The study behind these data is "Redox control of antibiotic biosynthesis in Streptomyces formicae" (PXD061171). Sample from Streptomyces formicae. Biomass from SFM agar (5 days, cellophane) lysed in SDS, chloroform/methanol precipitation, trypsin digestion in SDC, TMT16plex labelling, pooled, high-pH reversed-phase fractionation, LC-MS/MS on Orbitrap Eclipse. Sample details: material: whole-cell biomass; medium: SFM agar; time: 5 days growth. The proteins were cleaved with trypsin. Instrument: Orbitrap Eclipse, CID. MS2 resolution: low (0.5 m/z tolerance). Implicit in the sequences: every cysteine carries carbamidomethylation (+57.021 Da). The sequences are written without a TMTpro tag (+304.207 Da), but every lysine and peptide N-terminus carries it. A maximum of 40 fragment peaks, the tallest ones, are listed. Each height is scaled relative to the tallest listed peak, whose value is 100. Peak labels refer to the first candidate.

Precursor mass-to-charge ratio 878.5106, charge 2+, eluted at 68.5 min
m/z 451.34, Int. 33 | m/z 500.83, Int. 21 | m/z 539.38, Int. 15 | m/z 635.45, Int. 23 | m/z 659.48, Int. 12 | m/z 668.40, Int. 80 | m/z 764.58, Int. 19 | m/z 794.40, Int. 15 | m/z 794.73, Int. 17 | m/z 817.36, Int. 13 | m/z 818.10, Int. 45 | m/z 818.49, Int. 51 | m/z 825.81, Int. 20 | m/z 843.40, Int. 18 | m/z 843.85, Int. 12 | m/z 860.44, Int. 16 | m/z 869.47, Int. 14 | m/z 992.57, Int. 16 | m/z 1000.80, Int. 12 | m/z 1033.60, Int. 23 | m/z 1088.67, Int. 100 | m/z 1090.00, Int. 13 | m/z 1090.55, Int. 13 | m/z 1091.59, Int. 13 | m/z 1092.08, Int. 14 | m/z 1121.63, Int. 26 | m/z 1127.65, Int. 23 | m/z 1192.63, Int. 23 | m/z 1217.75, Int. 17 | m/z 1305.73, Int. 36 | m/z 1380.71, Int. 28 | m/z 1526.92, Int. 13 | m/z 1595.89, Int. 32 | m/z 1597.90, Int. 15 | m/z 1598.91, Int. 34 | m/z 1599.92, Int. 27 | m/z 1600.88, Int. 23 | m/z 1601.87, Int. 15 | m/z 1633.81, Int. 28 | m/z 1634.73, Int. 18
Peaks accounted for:
mz,ion
451.34,y1 +K
635.45,y3 +AL
764.58,y4 +E
1088.67,y7 +PQV
1217.75,y8 +E
1380.71,y9 +Y
539.38,b2 +AY
668.40,b3 +E
992.57,b6 +PQV
1121.63,b7 +E
1192.63,b8 +A
1305.73,b9 +L
869.47,precursor-H2O++
Possible peptides:
1. AYEPQVEALK	99%
Mods: only the fixed ones; Molecular formula: C68[13C]14H132N14[15N]4O23; Matched intensity: 44%; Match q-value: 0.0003; Measured neutral mass: 1755.007 Da; Stretches of unproven order: P4-V6